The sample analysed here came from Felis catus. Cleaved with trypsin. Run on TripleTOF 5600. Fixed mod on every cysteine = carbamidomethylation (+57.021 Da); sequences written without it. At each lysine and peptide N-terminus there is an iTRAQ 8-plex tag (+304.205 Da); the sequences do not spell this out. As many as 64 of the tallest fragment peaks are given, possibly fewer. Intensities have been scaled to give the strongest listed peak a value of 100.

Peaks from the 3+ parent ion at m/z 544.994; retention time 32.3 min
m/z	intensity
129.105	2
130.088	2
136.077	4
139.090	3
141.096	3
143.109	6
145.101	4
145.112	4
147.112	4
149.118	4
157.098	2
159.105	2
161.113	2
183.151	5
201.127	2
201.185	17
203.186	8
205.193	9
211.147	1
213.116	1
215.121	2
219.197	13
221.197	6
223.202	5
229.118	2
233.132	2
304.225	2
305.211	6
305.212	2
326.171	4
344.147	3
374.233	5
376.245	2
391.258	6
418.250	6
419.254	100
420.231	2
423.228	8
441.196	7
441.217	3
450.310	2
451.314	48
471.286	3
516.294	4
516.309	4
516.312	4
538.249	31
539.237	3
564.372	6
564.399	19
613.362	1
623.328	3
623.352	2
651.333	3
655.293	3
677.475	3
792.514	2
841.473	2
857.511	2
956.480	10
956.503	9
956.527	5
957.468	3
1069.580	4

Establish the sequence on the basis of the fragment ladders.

Neutral mass 1631.960 Da (precursor m/z 544.994, 3+).

For the y series, read from the C-terminus and start from water plus a proton (19.018):
y1 451.314: +432.296 = K(+304.21)
y2 564.399: +113.085 = L/I
y3 677.475: +113.076 = L/I
y4 792.514: +115.039 = D
From the end of the y ladder to the whole peptide (MH+): 840.45 = a gap that this step does not resolve

b series read N-terminus first; origin at a proton (1.007):
b1 419.254: +418.247 = N with the terminal +304.21
b2 516.309: +97.055 = P
b3 613.362: +97.053 = P
b5 841.473: +228.111 = a gap, perhaps D + L/I, or E + V, or M + P
b6 956.503: +115.030 = D
b7 1069.580: +113.077 = L/I
Taking water and the last b ion from MH+ leaves 545.38 = a gap, perhaps K(+304.21) + L/I

Partial sequence: NPP[gap 228.111]DLLK. Mass does not tell L from I, so L stands for either.

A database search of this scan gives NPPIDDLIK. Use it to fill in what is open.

ID accounts for the 228.111 gap (calc. 228.111).
The peptide's calculated mass is 1631.971 Da.

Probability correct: 99%
Peak annotations: internal ID 229.12, whole tag 305.21, internal PID 326.17, internal IDD 344.15, a1 391.26, b1 419.25, internal PIDD 441.20, y1 451.31, b2 516.31, internal PPIDD 538.25, y2 564.40, b3 613.36, internal PPIDDL 651.33, y3 677.48, y4 792.51, b5 841.47, b6 956.50, b7 1069.58